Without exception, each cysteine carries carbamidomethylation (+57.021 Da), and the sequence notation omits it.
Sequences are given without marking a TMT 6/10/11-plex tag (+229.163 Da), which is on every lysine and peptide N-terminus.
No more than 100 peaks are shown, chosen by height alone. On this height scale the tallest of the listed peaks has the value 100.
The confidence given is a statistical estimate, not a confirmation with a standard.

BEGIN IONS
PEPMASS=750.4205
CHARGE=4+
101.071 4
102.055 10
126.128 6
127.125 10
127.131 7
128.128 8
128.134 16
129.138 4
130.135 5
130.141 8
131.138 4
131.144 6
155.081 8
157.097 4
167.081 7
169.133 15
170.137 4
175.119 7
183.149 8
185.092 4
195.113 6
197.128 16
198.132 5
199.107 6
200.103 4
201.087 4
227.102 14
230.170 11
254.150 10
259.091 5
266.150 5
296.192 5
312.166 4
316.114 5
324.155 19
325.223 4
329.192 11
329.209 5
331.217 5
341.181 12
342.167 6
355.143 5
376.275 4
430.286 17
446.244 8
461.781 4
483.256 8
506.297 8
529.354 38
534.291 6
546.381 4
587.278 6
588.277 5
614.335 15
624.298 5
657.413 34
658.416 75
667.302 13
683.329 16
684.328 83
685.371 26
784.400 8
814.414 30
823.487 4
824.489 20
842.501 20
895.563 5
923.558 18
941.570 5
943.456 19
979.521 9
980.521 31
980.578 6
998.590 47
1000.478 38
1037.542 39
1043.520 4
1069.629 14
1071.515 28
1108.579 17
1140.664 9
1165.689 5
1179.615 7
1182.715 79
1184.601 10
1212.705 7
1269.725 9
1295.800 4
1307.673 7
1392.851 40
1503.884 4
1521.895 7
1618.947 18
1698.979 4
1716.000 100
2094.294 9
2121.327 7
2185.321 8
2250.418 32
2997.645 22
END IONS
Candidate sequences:
1. SEPAAEEGALVPPEPIPGTAQPVKR, 99%
Mods: only the fixed ones
Molecular formula: C128[13C]8H222N32[15N]2O41
Calculated monoisotopic mass: 2997.6541 Da
Precursor error: -0.4 ppm
Intensity explained: 40%
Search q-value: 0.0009
Protein match: Tether containing UBX domain for GLUT4 (ASPSCR1, Q9BZE9)
Position in protein: 513-537
Organism: Homo sapiens
Precursor neutral mass: 2997.653 Da
Peaks accounted for: 101.071 -> Imm-Q, 102.055 -> Imm-E, 126.128 -> tag reporter, 127.125 -> tag reporter, 127.131 -> tag reporter, 128.128 -> tag reporter, 128.134 -> tag reporter, 129.138 -> tag reporter, 130.135 -> tag reporter, 130.141 -> tag reporter, 131.138 -> tag reporter, 131.144 -> tag reporter, 175.119 -> y1, 230.170 -> tag ion, 316.114 -> EEG internal, 324.155 -> PPE internal, 446.244 -> b2, 534.291 -> PPEPI internal, 614.335 -> b4, 685.371 -> b5, 814.414 -> b6, 943.456 -> b7, 1000.478 -> b8, 1043.520 -> a9, 1071.515 -> b9, 1165.689 -> y9-NH3, 1182.715 -> y9, 1184.601 -> b10, 1295.800 -> y10, 1392.851 -> y11, 1503.884 -> y12-H2O, 1521.895 -> y12, 1618.947 -> y13, 1698.979 -> y14-NH3, 1716.000 -> y14

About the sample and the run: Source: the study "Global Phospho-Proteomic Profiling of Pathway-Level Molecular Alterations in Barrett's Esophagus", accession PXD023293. The sample was prepared from Homo sapiens. Sample details: material: esophageal biopsy; multiplexed: Barrett's esophagus, paired adjacent normal and non-Barrett's control biopsies. The proteins were cleaved with trypsin. The instrument used was Q Exactive HF-X. The software merged each recognised isotope cluster into one peak at charge 1.